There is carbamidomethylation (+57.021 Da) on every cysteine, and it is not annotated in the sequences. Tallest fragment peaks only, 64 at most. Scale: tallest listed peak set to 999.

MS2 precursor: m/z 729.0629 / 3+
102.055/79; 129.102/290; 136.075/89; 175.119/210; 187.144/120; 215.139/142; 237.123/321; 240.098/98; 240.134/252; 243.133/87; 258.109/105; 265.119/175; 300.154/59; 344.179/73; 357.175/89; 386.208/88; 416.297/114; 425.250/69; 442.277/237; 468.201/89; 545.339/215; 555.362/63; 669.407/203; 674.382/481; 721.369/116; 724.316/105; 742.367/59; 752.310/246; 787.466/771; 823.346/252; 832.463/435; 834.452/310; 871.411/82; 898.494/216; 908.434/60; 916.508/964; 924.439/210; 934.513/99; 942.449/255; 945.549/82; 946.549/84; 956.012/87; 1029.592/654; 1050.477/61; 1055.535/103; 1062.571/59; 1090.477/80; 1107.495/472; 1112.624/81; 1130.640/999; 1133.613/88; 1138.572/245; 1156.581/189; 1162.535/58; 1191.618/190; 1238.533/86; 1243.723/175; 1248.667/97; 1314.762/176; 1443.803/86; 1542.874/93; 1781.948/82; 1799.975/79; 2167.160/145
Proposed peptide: EKQQEVEAITLELEELKR
Certainty: 99%
Modifications: none | Formula: C94H161N25O34 | Calculated mass: 2184.1638 Da | Precursor error: +1.4 ppm | Intensity explained: 62% | Neutral mass: 2184.167 Da | Residues the ladder does not order: E1-Q3, Q4-E5, L16-K17
Marked peaks:
102.055/79 <a1>; 129.102/290 <none>; 136.075/89 <none>; 175.119/210 <y1>; 187.144/120 <internal IT-CO>; 215.139/142 <internal IT>; 237.123/321 <none>; 240.098/98 <internal QE-H2O>; 240.134/252 <b2-H2O>; 243.133/87 <internal LE>; 258.109/105 <internal QE>; 265.119/175 <none>; 300.154/59 <internal VEA>; 344.179/73 <internal TLE>; 357.175/89 <internal QEV>; 386.208/88 <none>; 416.297/114 <y3>; 425.250/69 <none>; 442.277/237 <none>; 468.201/89 <none>; 545.339/215 <y4>; 555.362/63 <none>; 669.407/203 <none>; 674.382/481 <y5>; 721.369/116 <none>; 724.316/105 <none>; 742.367/59 <b6>; 752.310/246 <none>; 787.466/771 <y6>; 823.346/252 <none>; 832.463/435 <none>; 834.452/310 <none>; 871.411/82 <b7>; 898.494/216 <y7-H2O>; 908.434/60 <none>; 916.508/964 <y7>; 924.439/210 <b8-H2O>; 934.513/99 <none>; 942.449/255 <b8>; 945.549/82 <none>; 946.549/84 <none>; 956.012/87 <y16-NH3++>; 1029.592/654 <y8>; 1050.477/61 <none>; 1055.535/103 <b9>; 1062.571/59 <none>; 1090.477/80 <none>; 1107.495/472 <none>; 1112.624/81 <y9-H2O>; 1130.640/999 <y9>; 1133.613/88 <none>; 1138.572/245 <b10-H2O>; 1156.581/189 <b10>; 1162.535/58 <none>; 1191.618/190 <none>; 1238.533/86 <none>; 1243.723/175 <y10>; 1248.667/97 <none>; 1314.762/176 <y11>; 1443.803/86 <y12>; 1542.874/93 <y13>; 1781.948/82 <y15-H2O>; 1799.975/79 <y15>; 2167.160/145 <none>

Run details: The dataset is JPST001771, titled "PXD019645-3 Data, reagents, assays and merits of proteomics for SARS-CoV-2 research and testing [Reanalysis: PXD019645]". The protein sample was treated with trypsin for digestion. Note that the instrument was Orbitrap Fusion Lumos.